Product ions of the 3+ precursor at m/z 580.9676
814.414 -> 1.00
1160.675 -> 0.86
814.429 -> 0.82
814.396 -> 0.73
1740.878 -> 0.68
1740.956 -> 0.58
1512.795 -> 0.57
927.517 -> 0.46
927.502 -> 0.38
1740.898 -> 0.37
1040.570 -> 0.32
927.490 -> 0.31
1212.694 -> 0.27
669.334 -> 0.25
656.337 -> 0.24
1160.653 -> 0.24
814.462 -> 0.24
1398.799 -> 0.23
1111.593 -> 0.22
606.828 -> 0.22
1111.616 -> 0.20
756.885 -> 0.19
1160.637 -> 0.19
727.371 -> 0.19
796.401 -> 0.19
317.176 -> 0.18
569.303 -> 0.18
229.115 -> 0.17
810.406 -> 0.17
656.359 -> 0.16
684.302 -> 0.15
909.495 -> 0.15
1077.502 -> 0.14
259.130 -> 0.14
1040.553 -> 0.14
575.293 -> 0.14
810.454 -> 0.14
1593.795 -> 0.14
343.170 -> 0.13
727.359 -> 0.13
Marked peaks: y5 = 569.303, y6 +S = 656.337, y7 +A = 727.371, y10 +LIS = 1040.570, y11 +A = 1111.616, y12 +T = 1212.694, y12 2+ = 606.828, y14 +NW = 1512.795, y14 2+ = 756.885, b2 +LD = 229.115, b3 +N = 343.170, b7 = 814.414, b8 +I = 927.490, b6-NH3 = 684.302, b7-H2O = 796.401, b8-H2O = 909.495, precursor-NH3 3+ = 575.293, precursor = 1740.878
Best candidate: LDNWTALISASKEGHV
ID confidence: 99%
Alternatives: none found
Modifications: none
Formula: C77H121N21O25
Error: -1.9 ppm
Backbone bonds with an ion: 10 of 15
Protein: Kinase D-interacting substrate of 220 kDa (KIDINS220, Q9ULH0)
Protein positions: 69-84
Species: Homo sapiens
Neutral mass: 1739.881 Da

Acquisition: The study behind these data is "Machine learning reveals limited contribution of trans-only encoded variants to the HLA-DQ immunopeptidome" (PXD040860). The material is from Homo sapiens. Sample details: run type: fraction series; strain: IHW09060; material: HLA-homozygous B lymphoblastoid cells; medium: RPMI with 15% fetal bovine serum and sodium pyruvate; extract: HLA-DQ-bound peptides (SPVL3 antibody affinity eluate); fraction: RP-HPLC fraction 23. Data were acquired on peptides that had not been treated with a protease. Measurements were performed with TripleTOF 5600 as the instrument.